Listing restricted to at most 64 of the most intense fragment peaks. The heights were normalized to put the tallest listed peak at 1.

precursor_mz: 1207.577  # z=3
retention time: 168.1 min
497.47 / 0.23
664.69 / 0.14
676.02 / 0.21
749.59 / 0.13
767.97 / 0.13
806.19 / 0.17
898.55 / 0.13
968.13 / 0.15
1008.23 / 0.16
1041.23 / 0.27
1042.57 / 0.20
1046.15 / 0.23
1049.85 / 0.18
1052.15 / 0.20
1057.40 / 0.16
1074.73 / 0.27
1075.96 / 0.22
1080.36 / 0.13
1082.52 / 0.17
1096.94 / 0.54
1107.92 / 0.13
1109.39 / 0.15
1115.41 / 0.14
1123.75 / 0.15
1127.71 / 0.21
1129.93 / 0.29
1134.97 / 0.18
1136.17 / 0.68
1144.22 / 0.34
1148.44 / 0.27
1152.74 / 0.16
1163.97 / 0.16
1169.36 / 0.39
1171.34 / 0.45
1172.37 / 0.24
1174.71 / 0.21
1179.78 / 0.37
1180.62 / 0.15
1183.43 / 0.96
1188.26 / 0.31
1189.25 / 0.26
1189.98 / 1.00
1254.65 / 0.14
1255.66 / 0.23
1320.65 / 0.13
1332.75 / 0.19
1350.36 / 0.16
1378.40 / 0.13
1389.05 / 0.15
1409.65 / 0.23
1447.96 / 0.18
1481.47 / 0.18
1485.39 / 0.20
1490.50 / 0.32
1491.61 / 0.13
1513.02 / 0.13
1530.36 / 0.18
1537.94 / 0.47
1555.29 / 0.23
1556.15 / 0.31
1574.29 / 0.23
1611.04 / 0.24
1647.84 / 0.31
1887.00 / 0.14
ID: C(+71.04)PGRPWKSVSEINPTTQMKESYYFDLTDGLS [very weak] / PSESDELQTIQEDSAATSESLDVMASQKRPSQR [very weak]
The evidence is split between these peptides.
Observed mass: 3619.709 Da
Labelled peaks (first sequence):
m/z 1409.65: y12
m/z 1537.94: y13
m/z 1082.52: b9
m/z 1169.36: b10
m/z 1042.57: b18 2+
m/z 1171.34: b20 2+
m/z 968.13: b17-H2O 2+ or b24 3+

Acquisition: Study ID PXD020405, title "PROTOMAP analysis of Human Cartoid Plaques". Organism of origin: Homo sapiens. Sample conditions: material: carotid atherosclerotic plaque tissue; clinical group: carotid atherosclerosis; method: SDS-PAGE in-gel tryptic digest, label-free LC-MS/MS; fraction: gel band 19. Proteolysis was carried out with trypsin. Fragmented using CID. Expect fragment mass errors of up to 0.5 m/z.